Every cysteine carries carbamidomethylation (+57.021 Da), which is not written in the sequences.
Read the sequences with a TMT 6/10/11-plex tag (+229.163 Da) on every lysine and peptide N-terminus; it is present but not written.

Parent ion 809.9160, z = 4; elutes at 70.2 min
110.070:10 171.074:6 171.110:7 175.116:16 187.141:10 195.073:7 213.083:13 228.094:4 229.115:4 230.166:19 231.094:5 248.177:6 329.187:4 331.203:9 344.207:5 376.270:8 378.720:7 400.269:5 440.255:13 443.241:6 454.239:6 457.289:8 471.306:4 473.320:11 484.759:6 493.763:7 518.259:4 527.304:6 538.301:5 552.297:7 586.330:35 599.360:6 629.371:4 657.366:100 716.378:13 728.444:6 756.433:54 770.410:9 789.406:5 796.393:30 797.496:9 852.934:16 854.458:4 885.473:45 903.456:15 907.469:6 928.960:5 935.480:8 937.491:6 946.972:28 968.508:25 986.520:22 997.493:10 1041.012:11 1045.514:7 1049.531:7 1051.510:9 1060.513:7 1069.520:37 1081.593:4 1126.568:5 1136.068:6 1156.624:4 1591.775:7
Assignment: NLEAVETLGSTSTICS[Dehydrated]DKTGTLTQNR
Estimated probability: 35%
Other possibilities: NLEAVETLGSTSTICSDKT[Dehydrated]GTLTQNR 35%; NLEAVETLGSTSTICSD[Dehydrated]KTGTLTQNR 20%
Observed mass: 3235.635 Da
Fragment annotation under the best match: {"b4": 657.366, "b5": 756.433, "b6": 885.473, "y18++": 1069.520, "b3": 586.330, "y12++": 796.393, "y15++": 946.972, "b7-H2O": 968.508, "b7": 986.520, "intact tag": 230.166, "y13++": 852.934, "y1": 175.116, "y14++": 903.456, "y11++": 716.378, "internal ET-H2O": 213.083, "y17++": 1041.012, "y16++": 997.493, "b2": 457.289, "y12": 1591.775, "y18-H2O++": 1060.513, "internal AV": 171.110, "internal VETL": 443.241, "b1": 344.207, "y7": 789.406, "internal ET": 231.094, "a4": 629.371, "y4": 518.259, "internal VE": 229.115, "b8-H2O": 1081.593, "b9": 1156.624}

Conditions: The sample is from Mus musculus. Experimental condition: run type: fraction series; material: striatum; mixed conditions: vehicle + L-dopa and sitagliptin + L-dopa; fraction: fraction 03. Proteins were cut into peptides with trypsin. The mass spectrometer used was Orbitrap Exploris 240, with HCD as the fragmentation method.